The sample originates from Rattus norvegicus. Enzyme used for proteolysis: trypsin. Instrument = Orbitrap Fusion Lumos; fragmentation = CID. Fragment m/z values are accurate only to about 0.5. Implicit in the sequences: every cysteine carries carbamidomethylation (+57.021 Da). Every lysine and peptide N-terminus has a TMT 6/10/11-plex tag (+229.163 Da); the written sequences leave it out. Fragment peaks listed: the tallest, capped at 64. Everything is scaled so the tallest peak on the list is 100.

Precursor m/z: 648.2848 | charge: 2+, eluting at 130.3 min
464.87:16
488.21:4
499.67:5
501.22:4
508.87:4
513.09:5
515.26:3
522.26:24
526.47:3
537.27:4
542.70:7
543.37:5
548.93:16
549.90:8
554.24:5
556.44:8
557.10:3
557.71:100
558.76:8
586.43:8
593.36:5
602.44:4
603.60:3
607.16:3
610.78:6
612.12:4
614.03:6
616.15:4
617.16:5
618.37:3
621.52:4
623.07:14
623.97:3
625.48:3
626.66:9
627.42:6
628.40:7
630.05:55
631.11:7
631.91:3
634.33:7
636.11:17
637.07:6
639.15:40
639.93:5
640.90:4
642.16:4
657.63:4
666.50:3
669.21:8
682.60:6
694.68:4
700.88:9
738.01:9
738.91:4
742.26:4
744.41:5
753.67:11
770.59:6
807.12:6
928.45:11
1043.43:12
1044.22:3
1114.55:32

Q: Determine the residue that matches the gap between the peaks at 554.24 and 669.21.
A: gap=114.97; residue=aspartate (D); residue mass=115.03

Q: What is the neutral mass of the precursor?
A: Using (m/z − 1.00728) × 2, the mass is 1294.555 Da.

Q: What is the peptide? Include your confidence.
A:
  YYADGEDAY | 99%

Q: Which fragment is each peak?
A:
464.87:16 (none)
488.21:4 (none)
499.67:5 (none)
501.22:4 (none)
508.87:4 (none)
513.09:5 (none)
515.26:3 (none)
522.26:24 (none)
526.47:3 (none)
537.27:4 (none)
542.70:7 (none)
543.37:5 (none)
548.93:16 (none)
549.90:8 (none)
554.24:5 (y5)
556.44:8 (b2)
557.10:3 (none)
557.71:100 (none)
558.76:8 (none)
586.43:8 (none)
593.36:5 (none)
602.44:4 (none)
603.60:3 (none)
607.16:3 (none)
610.78:6 (none)
612.12:4 (none)
614.03:6 (none)
616.15:4 (none)
617.16:5 (none)
618.37:3 (none)
621.52:4 (none)
623.07:14 (none)
623.97:3 (none)
625.48:3 (none)
626.66:9 (none)
627.42:6 (none)
628.40:7 (none)
630.05:55 (none)
631.11:7 (none)
631.91:3 (none)
634.33:7 (none)
636.11:17 (none)
637.07:6 (none)
639.15:40 (p-H2O²⁺)
639.93:5 (none)
640.90:4 (none)
642.16:4 (none)
657.63:4 (none)
666.50:3 (none)
669.21:8 (y6)
682.60:6 (none)
694.68:4 (none)
700.88:9 (none)
738.01:9 (none)
738.91:4 (none)
742.26:4 (none)
744.41:5 (none)
753.67:11 (none)
770.59:6 (none)
807.12:6 (none)
928.45:11 (b6)
1043.43:12 (b7)
1044.22:3 (none)
1114.55:32 (b8)

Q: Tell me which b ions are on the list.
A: b2, b6, b7 and b8.

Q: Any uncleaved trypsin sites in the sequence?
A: None.